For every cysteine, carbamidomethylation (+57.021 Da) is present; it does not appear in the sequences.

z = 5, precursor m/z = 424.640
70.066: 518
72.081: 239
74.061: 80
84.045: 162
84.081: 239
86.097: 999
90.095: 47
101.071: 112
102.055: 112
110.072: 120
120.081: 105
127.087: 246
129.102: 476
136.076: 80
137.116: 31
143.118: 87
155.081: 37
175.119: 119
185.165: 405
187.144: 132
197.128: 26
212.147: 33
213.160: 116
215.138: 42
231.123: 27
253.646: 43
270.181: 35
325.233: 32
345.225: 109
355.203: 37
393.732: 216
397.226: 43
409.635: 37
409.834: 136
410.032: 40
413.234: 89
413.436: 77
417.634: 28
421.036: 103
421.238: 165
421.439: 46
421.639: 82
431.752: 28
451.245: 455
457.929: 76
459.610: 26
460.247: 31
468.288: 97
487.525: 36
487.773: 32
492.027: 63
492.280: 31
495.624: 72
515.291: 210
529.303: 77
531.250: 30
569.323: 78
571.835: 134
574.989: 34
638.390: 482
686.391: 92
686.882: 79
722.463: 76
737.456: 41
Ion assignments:
* 175.119 = y1 +R
* 345.225 = y3 +GL
* 460.247 = y4 +D
* 393.732 = y7 2+ +AVR
* 451.245 = y8 2+ +D
* 515.291 = y9 2+ +K
* 571.835 = y10 2+ +I
* 686.391 = y12 2+ +TQ
* 457.929 = y12 3+
* 495.624 = y13 3+ +L
* 529.303 = y14 3+ +T
* 574.989 = y15 3+ +H
* 413.234 = y18 5+ +PNK
* 155.081 = b2 +GP
* 397.226 = b4 +NK
* 127.087 = a2
* 421.036 = precursor-H2O 5+
* 421.238 = precursor-NH3 5+
* 187.144 = internal TL-CO
* 197.128 = internal TL-H2O
* 215.138 = internal TL
* 70.066 = imm P
* 72.081 = imm V
* 74.061 = imm T
* 84.045 = imm Q-NH3
* 84.081 = imm K-NH3
* 86.097 = imm L/I
* 101.071 = imm Q
* 110.072 = imm H
* 413.436 = y18 5+ M+1
* 421.439 = precursor-NH3 5+ M+1
* 421.639 = precursor-NH3 5+ M+2
Candidate: GPNKHTLTQIKDAVRDGLR - secure, 99%
Formula: C90H155N31O28; Matched intensity: 63%; Protein's organism: Homo sapiens; Neutral mass: 2118.164 Da; Order not fixed by the main ion series: N3-K4, T8-Q9, A13-R15, G17-L18

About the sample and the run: organism=Homo sapiens. SILAC-labelled U2OS cells treated with proteasome inhibitor or control; subcellular fractionation (cytosol, nucleus, membrane, cytoskeleton, total lysate); protein/peptide fractionation; trypsin digestion; LC-MS/MS on Q Exactive. Proteins were proteolysed with trypsin. Fragmentation type: HCD.